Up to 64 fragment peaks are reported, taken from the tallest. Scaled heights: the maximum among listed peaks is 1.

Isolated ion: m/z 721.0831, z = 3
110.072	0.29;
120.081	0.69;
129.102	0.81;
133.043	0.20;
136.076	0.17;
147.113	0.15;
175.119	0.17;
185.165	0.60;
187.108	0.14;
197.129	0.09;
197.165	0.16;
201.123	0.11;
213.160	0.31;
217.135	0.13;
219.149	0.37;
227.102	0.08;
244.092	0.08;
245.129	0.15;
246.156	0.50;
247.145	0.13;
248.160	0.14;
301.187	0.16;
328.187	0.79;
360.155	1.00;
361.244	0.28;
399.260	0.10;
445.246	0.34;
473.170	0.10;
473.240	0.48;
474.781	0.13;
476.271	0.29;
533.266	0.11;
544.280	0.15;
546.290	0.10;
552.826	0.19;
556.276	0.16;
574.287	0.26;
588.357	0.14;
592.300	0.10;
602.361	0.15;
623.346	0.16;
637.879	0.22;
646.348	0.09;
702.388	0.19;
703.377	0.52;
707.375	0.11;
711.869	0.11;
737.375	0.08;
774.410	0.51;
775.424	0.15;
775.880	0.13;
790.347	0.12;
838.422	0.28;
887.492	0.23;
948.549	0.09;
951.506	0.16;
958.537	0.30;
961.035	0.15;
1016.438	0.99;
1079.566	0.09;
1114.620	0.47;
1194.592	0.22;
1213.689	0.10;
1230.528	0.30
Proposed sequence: KILLIDDHVGVAIAGLTADAR 0.99
Formula: C96H165N27O29
Theoretical neutral mass: 2160.2267 Da
Matched intensity: 25%
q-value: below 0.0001
Source protein: Proteasome subunit alpha type (DPMN_044911, A0A9D4HZ59)
Protein positions: 62-82
Order taken from the database: K1-H8, T17-D19
Peak labels: 175.119 -> y1 +R, 246.156 -> y2 +A, 533.266 -> y5 +TAD, 646.348 -> y6 +L, 703.377 -> y7 +G, 774.410 -> y8 +A, 887.492 -> y9 +I, 958.537 -> y10 +A, 1114.620 -> y12 +GV, 1213.689 -> y13 +V, 948.549 -> b8, 474.781 -> b8++, 552.826 -> b10++ +VG, 602.361 -> b11++ +V, 637.879 -> b12++ +A, 110.072 -> H immonium

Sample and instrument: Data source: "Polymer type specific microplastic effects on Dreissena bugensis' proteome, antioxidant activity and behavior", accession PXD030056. Biological source: Dreissena rostriformis bugensis. Experimental condition: material: digestive gland. Protease: trypsin. Instrument: Q Exactive HF-X.